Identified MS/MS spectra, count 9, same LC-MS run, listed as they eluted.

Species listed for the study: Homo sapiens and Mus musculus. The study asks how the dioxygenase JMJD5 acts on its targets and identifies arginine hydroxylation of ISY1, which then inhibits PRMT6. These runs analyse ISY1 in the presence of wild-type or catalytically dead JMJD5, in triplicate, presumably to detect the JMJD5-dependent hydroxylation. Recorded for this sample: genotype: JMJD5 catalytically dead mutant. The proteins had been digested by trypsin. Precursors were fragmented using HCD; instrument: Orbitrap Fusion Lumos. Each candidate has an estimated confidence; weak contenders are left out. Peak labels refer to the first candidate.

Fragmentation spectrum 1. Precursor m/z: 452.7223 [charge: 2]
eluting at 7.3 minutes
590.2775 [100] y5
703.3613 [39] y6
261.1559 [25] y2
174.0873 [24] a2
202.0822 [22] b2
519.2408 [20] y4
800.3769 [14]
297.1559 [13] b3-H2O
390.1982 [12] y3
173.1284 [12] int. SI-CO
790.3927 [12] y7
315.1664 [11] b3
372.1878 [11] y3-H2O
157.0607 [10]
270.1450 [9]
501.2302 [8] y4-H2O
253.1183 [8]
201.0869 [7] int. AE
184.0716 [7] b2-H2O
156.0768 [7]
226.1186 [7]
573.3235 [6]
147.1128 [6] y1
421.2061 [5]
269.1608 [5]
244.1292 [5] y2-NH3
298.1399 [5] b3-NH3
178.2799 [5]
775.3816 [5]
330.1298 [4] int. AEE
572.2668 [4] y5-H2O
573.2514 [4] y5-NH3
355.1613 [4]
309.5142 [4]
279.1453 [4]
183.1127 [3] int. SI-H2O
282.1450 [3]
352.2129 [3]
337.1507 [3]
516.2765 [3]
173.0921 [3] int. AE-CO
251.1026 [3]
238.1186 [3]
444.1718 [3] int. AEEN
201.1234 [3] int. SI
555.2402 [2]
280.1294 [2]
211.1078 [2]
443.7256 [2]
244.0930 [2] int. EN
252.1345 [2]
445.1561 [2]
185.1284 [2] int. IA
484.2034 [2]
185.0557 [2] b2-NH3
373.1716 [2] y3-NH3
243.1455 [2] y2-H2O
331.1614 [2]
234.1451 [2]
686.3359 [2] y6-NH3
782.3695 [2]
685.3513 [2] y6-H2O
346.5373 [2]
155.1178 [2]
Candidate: NSIAEENK (0.99)
Bonds covered: 7 of 7
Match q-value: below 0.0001
Neutral mass: 903.430 Da

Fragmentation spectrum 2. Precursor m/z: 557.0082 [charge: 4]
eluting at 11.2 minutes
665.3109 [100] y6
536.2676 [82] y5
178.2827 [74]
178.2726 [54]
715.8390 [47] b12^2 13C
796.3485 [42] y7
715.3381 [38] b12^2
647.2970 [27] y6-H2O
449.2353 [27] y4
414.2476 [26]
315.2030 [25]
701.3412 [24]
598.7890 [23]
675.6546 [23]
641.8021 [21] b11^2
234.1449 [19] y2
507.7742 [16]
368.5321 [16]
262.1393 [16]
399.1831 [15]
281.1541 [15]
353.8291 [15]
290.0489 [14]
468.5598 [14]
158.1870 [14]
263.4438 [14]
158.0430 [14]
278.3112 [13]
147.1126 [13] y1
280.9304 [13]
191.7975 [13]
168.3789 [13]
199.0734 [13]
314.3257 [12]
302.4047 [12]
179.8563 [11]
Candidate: SNSRSQQNRHSFMESSQSK (0.90)
Bonds covered: 7 of 18
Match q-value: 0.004
Neutral mass: 2224.004 Da

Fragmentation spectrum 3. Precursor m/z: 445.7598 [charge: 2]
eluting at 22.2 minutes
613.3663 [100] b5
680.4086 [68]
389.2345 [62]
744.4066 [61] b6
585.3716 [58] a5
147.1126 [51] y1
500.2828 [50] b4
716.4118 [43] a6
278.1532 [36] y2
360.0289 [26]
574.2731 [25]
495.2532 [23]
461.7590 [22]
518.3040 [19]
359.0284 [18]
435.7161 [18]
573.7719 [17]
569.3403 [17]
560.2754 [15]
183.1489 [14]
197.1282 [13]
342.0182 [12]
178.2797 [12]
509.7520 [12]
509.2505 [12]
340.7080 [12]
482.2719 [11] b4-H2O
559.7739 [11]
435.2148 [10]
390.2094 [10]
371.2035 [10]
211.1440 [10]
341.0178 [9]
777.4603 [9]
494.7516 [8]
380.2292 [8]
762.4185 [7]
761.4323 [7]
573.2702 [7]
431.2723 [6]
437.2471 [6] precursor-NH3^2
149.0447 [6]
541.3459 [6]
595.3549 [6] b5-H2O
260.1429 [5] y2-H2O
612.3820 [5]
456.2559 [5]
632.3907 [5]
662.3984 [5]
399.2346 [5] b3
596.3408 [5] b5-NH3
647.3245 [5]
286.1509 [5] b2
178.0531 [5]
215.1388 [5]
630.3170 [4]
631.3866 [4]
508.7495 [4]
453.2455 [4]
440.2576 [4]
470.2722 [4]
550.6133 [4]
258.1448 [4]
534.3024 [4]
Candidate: REITIMK (0.95)
Bonds covered: 5 of 6
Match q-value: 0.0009
Neutral mass: 889.505 Da
Looks chimeric with: IPPLVHSK [z=2] - b2 at 211.1440, y3 at 371.2035, y4 at 470.2722, y6 at 680.4086, y7 at 777.4603

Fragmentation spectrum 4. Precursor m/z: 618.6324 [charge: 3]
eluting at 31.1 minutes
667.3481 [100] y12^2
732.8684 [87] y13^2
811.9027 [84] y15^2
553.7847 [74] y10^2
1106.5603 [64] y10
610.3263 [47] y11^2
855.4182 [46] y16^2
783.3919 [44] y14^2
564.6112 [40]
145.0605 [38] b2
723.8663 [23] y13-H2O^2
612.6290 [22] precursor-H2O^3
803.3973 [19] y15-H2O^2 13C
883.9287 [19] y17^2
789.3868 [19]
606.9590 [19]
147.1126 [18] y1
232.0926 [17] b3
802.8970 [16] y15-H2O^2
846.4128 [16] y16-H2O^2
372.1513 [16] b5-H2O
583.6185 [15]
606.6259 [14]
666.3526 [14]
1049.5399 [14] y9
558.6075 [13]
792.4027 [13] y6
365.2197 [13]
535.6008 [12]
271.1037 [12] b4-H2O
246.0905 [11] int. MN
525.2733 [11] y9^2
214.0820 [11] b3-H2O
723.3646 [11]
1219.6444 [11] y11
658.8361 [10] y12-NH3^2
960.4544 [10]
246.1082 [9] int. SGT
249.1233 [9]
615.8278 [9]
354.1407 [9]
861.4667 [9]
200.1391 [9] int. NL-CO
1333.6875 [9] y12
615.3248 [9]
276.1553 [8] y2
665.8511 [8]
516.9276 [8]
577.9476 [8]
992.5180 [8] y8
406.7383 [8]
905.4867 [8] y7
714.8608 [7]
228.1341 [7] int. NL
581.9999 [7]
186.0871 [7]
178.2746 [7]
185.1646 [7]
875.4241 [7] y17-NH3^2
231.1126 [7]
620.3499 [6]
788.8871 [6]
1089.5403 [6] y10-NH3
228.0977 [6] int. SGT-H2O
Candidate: SGSGTMNLGGSLTRQMEK (0.99)
Bonds covered: 14 of 17
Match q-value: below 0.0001
Neutral mass: 1852.875 Da

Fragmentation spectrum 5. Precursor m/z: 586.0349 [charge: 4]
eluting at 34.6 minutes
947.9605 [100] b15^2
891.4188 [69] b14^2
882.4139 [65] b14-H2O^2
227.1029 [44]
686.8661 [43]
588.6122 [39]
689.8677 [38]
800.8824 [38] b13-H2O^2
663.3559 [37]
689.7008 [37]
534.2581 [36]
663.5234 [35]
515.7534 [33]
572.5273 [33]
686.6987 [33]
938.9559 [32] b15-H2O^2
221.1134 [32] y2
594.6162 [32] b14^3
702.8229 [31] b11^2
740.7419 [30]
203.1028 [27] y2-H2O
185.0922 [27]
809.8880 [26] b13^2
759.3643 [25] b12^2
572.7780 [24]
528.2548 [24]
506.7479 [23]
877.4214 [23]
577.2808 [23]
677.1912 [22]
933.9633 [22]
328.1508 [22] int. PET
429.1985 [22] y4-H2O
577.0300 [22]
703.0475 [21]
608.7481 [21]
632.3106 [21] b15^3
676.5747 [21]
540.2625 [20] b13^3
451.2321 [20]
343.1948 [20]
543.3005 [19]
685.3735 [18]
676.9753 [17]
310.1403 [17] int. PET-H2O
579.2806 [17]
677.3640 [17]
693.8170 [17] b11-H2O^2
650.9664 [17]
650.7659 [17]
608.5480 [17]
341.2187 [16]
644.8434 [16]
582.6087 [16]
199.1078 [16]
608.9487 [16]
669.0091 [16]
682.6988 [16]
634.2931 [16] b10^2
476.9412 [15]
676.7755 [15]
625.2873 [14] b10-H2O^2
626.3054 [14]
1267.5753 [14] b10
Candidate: EC(+57.02)VHGRPFFHHLTYLPETT (0.90)
Bonds covered: 7 of 18
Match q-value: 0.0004
Neutral mass: 2340.110 Da

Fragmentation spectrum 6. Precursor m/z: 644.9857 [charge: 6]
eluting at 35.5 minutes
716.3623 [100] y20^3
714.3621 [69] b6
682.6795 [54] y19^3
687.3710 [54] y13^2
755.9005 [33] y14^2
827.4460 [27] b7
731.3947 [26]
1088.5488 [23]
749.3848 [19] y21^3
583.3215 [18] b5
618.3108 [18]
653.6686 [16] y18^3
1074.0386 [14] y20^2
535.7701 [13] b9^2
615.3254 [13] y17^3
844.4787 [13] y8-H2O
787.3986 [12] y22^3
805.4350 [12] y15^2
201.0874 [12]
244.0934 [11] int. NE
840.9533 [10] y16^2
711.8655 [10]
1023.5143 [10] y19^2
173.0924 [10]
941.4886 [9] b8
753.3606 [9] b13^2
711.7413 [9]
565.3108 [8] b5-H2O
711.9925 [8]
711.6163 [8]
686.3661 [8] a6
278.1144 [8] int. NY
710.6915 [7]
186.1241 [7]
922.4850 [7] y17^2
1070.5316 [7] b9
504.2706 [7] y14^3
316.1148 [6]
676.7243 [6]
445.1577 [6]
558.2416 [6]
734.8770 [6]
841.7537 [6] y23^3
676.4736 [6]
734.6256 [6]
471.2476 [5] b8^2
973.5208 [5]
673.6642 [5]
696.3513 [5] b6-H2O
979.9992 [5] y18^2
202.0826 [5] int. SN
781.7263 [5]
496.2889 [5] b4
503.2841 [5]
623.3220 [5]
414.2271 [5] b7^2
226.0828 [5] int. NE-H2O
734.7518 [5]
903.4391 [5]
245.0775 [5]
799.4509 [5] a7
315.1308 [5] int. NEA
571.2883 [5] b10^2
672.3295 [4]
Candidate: ERPISMINEASNYNVTSDYAVHPMSPVGRTSRASK (0.99)
Bonds covered: 18 of 34
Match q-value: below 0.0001
Neutral mass: 3863.871 Da
Looks chimeric with: AEDELLDLQDK [z=2] - b2 at 201.0874, b3 at 316.1148, b4 at 445.1577, y4 at 503.2841, b5 at 558.2416, y5 at 618.3108, y6 at 731.3947, y8 at 973.5208, y9 at 1088.5488

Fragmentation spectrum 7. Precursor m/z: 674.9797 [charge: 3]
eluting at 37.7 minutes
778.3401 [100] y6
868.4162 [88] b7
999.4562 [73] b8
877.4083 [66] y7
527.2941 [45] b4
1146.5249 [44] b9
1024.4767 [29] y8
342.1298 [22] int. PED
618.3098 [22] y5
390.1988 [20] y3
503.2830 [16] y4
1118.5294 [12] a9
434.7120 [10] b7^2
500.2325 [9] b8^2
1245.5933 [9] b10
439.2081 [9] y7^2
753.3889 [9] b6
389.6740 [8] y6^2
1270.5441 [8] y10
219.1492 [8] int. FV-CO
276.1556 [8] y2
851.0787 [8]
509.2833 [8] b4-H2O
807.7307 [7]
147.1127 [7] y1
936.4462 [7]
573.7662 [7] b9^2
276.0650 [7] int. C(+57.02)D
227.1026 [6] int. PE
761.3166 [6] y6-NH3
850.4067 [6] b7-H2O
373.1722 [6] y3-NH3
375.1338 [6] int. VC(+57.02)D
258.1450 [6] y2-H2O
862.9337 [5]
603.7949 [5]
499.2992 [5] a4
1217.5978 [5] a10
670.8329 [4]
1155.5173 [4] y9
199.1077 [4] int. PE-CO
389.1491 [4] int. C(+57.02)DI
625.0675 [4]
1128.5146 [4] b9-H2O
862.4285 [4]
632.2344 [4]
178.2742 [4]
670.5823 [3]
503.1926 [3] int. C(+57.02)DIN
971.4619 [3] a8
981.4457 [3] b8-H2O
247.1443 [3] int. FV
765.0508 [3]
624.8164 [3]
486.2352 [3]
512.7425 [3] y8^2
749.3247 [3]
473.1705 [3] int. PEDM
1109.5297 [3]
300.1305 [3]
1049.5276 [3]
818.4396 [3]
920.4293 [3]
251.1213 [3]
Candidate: ERIQPEDMFVC(+57.02)DINEK (0.99)
Bonds covered: 11 of 15
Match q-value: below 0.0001
Neutral mass: 2021.917 Da

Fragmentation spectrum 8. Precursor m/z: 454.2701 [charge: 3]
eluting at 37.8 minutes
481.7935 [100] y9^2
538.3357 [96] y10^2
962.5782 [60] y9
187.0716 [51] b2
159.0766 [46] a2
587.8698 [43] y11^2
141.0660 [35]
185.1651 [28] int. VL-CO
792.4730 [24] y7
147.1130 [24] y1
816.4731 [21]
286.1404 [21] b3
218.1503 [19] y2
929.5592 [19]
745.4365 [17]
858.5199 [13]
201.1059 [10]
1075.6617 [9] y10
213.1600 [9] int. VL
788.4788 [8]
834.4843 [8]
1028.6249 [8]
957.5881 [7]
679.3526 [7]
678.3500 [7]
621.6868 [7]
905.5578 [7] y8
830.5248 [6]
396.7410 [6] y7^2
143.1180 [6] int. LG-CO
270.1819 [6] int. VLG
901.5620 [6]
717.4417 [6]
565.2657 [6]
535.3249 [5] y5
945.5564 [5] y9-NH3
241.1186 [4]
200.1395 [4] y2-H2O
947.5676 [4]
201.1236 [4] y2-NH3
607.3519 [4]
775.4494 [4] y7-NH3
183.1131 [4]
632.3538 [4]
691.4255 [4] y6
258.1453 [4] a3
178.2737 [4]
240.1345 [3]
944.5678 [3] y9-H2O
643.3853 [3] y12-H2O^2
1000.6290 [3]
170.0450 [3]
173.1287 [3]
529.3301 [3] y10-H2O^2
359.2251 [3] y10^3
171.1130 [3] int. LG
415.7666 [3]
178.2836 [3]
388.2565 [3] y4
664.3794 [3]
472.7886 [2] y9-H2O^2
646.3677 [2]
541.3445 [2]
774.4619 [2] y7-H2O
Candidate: GEVLGITRFGLAK (0.99)
Bonds covered: 10 of 12
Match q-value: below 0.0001
Neutral mass: 1359.788 Da

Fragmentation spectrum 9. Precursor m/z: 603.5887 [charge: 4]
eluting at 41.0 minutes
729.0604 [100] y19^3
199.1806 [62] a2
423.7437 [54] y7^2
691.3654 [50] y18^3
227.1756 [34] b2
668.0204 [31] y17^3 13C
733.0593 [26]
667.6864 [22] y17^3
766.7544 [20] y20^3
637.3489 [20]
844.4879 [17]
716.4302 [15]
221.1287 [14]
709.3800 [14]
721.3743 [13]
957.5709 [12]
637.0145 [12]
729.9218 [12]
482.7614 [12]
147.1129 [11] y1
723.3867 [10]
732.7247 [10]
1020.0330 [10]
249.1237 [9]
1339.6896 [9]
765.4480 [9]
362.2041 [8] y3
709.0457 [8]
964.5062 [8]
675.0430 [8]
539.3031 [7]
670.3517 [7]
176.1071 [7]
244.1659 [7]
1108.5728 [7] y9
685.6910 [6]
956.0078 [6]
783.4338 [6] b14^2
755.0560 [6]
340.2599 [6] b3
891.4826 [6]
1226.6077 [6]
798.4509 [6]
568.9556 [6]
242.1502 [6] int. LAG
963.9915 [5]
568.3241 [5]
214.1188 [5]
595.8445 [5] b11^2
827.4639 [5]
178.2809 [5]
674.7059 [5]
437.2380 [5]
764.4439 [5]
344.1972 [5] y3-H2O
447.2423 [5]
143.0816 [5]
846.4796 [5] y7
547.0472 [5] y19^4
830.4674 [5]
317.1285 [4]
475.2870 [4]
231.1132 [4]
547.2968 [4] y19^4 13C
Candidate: LLLAGMHRNLAIFDLRNTSQK (0.90)
Bonds covered: 9 of 20
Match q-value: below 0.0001
Neutral mass: 2410.326 Da